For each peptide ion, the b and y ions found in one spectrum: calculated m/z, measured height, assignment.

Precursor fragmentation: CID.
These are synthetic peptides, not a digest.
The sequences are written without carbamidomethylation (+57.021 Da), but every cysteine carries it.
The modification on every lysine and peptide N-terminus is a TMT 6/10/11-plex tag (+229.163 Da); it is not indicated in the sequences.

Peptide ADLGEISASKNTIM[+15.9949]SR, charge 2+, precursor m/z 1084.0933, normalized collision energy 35
416.234 40 = b2
715.382 40 = b5
876.480 100 = y14^2+
1339.720 20 = y10
1751.952 20 = y14

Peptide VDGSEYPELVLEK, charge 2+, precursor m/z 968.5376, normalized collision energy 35
329.239 8 = b1
376.276 26 = y1
444.266 51 = b2
501.287 6 = b3
505.318 17 = y2
588.319 15 = b4
618.402 38 = y3
717.471 86 = y4
718.398 20 = y10^2+
830.555 24 = y5
880.425 84 = b6
977.478 2 = b7
1056.650 100 = y7
1106.520 28 = b8
1219.714 63 = y8
1318.673 29 = b10
1348.756 8 = y9
1431.757 14 = b11
1435.788 5 = y10
1492.810 49 = y11
1560.799 17 = b12
1607.837 17 = y12

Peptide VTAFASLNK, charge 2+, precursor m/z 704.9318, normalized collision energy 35
329.239 46 = b1
345.721 1 = y4^2+
376.276 36 = y1
430.286 32 = b2
490.319 38 = y2
501.323 45 = b3
540.816 2 = y8^2+
603.403 24 = y3
648.392 55 = b4
690.435 75 = y4
719.429 38 = b5
761.472 62 = y5
806.461 25 = b6
908.540 60 = y6
919.545 11 = b7
979.577 64 = y7
1033.588 16 = b8
1080.625 100 = y8

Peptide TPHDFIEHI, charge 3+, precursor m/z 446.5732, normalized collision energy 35
132.102 1 = y1
269.161 59 = y2
283.168 55 = b3^2+
331.218 15 = b1
340.682 80 = b4^2+
387.195 1 = y6^2+
398.203 8 = y3
414.216 35 = b5^2+
428.271 9 = b2
470.758 15 = b6^2+
504.251 3 = y8^2+
511.287 15 = y4
535.279 100 = b7^2+
565.330 6 = b3
603.809 87 = b8^2+
658.356 26 = y5
680.357 4 = b4
773.383 36 = y6
940.509 3 = b6
1069.552 6 = b7

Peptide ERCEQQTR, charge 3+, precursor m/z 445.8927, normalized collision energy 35
175.119 28 = y1
258.161 36 = b2^2+
266.646 4 = y4^2+
276.167 40 = y2
331.167 20 = y5^2+
338.176 28 = b3^2+
359.213 16 = b1
402.697 72 = b4^2+
404.225 68 = y3
411.182 16 = y6^2+
466.727 28 = b5^2+
489.233 48 = y7^2+
515.314 60 = b2
530.756 100 = b6^2+
532.284 100 = y4
581.280 72 = b7^2+
661.326 20 = y5
821.357 8 = y6

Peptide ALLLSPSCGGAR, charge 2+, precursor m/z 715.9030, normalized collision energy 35
301.207 41 = b1
360.199 4 = y4
414.291 66 = b2
520.230 4 = y5
527.375 100 = b3
607.262 5 = y6
640.460 82 = b4
704.314 51 = y7
727.492 40 = b5
791.346 91 = y8
824.544 7 = b6
904.431 84 = y9
911.576 5 = b7
1017.515 53 = y10
1071.607 7 = b8
1128.628 4 = b9
1130.599 42 = y11
1185.650 5 = b10
1256.687 10 = b11

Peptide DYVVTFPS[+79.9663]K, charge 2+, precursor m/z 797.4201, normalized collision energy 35
345.197 22 = b1
376.276 65 = y1
394.201 2 = y4^2+
508.260 21 = b2
543.274 38 = y2
607.329 59 = b3
625.325 9 = y8^2+
640.327 55 = y3
706.397 75 = b4
787.395 18 = y4
807.445 34 = b5
888.443 28 = y5
954.513 100 = b6
987.511 12 = y6
1051.566 6 = b7
1086.580 6 = y7
1218.565 3 = b8
1249.643 12 = y8